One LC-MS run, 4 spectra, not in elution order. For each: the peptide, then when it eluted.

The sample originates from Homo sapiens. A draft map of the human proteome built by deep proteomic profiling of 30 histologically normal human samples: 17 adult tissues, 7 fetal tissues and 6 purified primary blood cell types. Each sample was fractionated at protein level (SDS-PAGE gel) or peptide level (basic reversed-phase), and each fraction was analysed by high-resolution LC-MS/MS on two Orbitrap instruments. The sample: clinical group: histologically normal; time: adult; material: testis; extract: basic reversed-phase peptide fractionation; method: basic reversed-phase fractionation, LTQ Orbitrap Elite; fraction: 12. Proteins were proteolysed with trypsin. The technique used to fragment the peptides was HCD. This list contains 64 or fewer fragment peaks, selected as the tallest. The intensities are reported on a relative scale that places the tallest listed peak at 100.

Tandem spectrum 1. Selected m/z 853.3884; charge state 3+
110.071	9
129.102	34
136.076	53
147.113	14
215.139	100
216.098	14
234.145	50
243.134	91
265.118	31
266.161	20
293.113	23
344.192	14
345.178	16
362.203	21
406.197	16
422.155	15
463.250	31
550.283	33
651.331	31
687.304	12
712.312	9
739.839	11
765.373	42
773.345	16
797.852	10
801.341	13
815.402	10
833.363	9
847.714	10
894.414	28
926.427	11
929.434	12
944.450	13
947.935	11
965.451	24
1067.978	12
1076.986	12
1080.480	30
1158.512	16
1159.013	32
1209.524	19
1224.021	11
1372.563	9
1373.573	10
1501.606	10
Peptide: LEYEEHKKEYEDAENTSTQSK
Confidence: confident, 99%
Labelled peaks: H immonium (110.071), y1-H2O (129.102), Y immonium (136.076), y1 (147.113), a2 (215.139), int(NT) (216.098), y2 (234.145), b2 (243.134), int(EY-CO) (265.118), int(HK) (266.161), int(EY) (293.113), y3-H2O (344.192), y3-NH3 (345.178), y3 (362.203), b3 (406.197), int(EYE) (422.155), y4 (463.250), y5 (550.283), y6 (651.331), b11 2+ (739.839), y7 (765.373), a6 (773.345), b6 (801.341), prec-NH3 3+ (847.714), y8 (894.414), b7 (929.434), y16 2+ (947.935), y9 (965.451), y18-H2O 2+ (1067.978), y18 2+ (1076.986), y10 (1080.480), y19 2+ (1158.512), y19 2+ iso1 (1159.013), y11 (1209.524)
Recorded at 27.6 min

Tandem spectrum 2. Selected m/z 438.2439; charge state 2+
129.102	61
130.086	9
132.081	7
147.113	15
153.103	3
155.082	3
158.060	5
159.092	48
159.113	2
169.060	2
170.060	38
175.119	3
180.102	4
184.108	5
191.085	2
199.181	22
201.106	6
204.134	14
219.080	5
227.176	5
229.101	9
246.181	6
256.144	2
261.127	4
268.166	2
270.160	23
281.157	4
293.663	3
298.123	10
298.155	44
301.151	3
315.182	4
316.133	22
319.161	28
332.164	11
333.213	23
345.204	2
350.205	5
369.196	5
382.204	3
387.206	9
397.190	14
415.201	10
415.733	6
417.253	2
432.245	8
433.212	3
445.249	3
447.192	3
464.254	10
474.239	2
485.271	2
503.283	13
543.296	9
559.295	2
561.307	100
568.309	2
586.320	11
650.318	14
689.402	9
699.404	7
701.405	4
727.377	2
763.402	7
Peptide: WKPMSVK
Confidence: confident, 99%
Labelled peaks: y1-H2O (129.102), y1-NH3 (130.086), y1 (147.113), W immonium (159.092), y2 (246.181), y5 2+ (281.157), int(PMS-H2O) (298.123), b2-NH3 (298.155), b2 (315.182), int(PMS) (316.133), y3 (333.213), y6 2+ (345.204), int(PMSV) (415.201), y4 (464.254), y5-H2O (543.296), y5 (561.307), y6 (689.402)
Recorded at 30.9 min

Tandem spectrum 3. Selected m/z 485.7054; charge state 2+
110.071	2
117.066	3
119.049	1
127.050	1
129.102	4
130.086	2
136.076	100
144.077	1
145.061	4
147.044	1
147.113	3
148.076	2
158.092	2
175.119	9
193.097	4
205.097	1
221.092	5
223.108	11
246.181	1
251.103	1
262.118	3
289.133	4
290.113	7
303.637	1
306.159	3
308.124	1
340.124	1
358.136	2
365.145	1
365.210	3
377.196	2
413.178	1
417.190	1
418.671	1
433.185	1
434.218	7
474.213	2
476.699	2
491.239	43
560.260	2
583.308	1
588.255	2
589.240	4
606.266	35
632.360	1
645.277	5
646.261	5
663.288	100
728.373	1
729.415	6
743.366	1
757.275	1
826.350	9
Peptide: GSYGN(+0.98)GGAMR
Confidence: confident, 99%
Labelled peaks: a2 (117.066), b2-H2O (127.050), Y immonium (136.076), b2 (145.061), y1-NH3 (158.092), y1 (175.119), int(YG-CO) (193.097), int(YG) (221.092), int(SY-CO) (223.108), int(SY) (251.103), y2-NH3 (289.133), b3-H2O (290.113), y6 2+ (303.637), y2 (306.159), b3 (308.124), b4 (365.145), y3 (377.196), y4-NH3 (417.190), y4 (434.218), y5-NH3 (474.213), prec-H2O 2+ (476.699), y5 (491.239), y6-NH3 (589.240), y6 (606.266), y7-NH3 (646.261), y7 (663.288), y8 (826.350)
Recorded at 21.6 min

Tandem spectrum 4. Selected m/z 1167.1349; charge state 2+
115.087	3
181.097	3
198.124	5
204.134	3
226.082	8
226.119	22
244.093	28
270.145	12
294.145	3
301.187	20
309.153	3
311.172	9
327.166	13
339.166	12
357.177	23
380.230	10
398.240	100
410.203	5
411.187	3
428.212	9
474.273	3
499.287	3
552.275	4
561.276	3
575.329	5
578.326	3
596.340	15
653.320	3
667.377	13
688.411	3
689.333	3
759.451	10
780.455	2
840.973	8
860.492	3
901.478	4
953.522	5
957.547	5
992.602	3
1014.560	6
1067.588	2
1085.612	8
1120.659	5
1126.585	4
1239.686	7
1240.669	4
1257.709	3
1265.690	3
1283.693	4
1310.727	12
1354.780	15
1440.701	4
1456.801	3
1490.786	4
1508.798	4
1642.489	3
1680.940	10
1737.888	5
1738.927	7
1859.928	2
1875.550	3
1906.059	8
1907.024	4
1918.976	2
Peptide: ENIAPQPQTPHGAVLLAPTPPGK
Confidence: confident, 99%
Labelled peaks: int(PQ-CO) (198.124), y2 (204.134), b2-H2O (226.082), int(PQ) (226.119), b2 (244.093), int(APT) (270.145), y3 (301.187), int(PQT-H2O) (309.153), int(PQT) (327.166), b3-H2O (339.166), b3 (357.177), y4-H2O (380.230), y4 (398.240), b4-H2O (410.203), b4-NH3 (411.187), b4 (428.212), y5 (499.287), int(PQPQT) (552.275), int(PQTPH) (561.276), int(PHGAVL) (575.329), y6-H2O (578.326), y6 (596.340), b6 (653.320), y7 (667.377), y8 (780.455), y17 2+ (840.973), y19 2+ (953.522), y10 (992.602), y12 (1120.659), y14 (1354.780), b14 (1440.701), y17 (1680.940), y19 (1906.059), b19-NH3 (1918.976)
Recorded at 51.6 min